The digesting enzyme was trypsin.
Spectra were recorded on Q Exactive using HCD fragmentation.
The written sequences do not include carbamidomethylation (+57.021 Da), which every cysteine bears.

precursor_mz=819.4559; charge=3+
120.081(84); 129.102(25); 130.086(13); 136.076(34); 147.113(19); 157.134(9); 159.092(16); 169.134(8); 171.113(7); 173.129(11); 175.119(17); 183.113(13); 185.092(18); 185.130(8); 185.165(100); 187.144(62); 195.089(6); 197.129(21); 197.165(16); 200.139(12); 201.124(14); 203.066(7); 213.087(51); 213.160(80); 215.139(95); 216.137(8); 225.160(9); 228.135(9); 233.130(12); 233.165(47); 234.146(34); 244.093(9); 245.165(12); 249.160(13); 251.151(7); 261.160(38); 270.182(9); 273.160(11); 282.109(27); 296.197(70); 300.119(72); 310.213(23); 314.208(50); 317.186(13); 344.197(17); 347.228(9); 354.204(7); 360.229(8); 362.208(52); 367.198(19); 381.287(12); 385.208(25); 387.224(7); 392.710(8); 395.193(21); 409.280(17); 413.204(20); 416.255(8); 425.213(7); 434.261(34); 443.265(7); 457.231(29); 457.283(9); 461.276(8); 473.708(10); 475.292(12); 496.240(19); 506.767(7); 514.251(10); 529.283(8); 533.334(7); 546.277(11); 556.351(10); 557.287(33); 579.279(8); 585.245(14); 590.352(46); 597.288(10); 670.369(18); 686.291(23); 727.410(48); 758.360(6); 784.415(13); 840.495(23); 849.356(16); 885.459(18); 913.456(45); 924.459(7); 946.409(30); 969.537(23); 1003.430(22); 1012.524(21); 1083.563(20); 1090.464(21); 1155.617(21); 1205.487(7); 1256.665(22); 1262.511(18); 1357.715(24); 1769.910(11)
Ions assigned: 120.08 Imm-F, 129.10 y1-H2O, 130.09 y1-NH3, 147.11 y1, 159.09 Imm-W, 185.17 a2, 213.16 b2, 216.14 y2-H2O, 234.15 y2, 282.11 internal PDS-H2O, 296.20 b3-H2O, 300.12 internal PDS, 314.21 b3, 344.20 internal TLF-H2O, 347.23 y3, 362.21 internal TLF, 387.22 internal VSLS, 409.28 b4-H2O, 413.20 internal LPDS, 416.26 y4-H2O, 434.26 y4, 475.29 internal LTLF, 514.25 internal PDSLT, 533.33 y5, 556.35 b5-H2O, 590.35 y6, 727.41 y7, 840.50 y8, 885.46 y16^2, 969.54 y9, 1155.62 y10, 1256.67 y11, 1357.72 y12, 1769.91 y16
Peptide matches:
* VLTLFLPDSLTTWEIHGVSLSK (99%)
Chemical formula: C115H182N26O33
Calculated mass: 2455.3363 Da
Precursor mass error: +3.9 ppm
Matched intensity: 47%
Measured neutral mass: 2455.346 Da